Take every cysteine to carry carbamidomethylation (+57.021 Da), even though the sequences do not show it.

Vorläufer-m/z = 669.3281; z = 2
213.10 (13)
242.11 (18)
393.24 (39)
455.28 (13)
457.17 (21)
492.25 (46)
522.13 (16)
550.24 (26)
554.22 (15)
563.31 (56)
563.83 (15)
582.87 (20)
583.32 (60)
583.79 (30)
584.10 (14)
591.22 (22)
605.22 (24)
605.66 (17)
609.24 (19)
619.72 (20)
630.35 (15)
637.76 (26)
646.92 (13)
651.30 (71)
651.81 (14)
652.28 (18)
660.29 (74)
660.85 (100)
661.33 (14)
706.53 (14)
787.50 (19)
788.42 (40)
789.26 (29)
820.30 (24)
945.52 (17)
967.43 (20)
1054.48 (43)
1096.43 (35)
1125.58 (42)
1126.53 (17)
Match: VLASM[Oxidation]NDVVM[Oxidation]AR - 99%
Calculated monoisotopic mass: 1336.6479 Da
Cleavages seen: 8 of 11
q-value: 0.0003
From protein: ornithine carbamoyltransferase (AB1Y20_003734, A0AB34J7E8)
Taxon: Prymnesium parvum
What each peak is: 660.29 is p-H2O 2+, 563.31 is y10 2+, 492.25 is y4, 1054.48 is y9, 1125.58 is y10, 393.24 is y3, 820.30 is y7, 591.22 is y5, 619.72 is y11 2+, 967.43 is y8, 945.52 is b9, 1126.53 is y10 iso1, 554.22 is y10-H2O 2+, 213.10 is b2

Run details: The sample comes from Prymnesium parvum. Proteolytic enzyme: trypsin. Precursors were fragmented using CID; instrument: Orbitrap Fusion. Fragment tolerance: 0.5 m/z.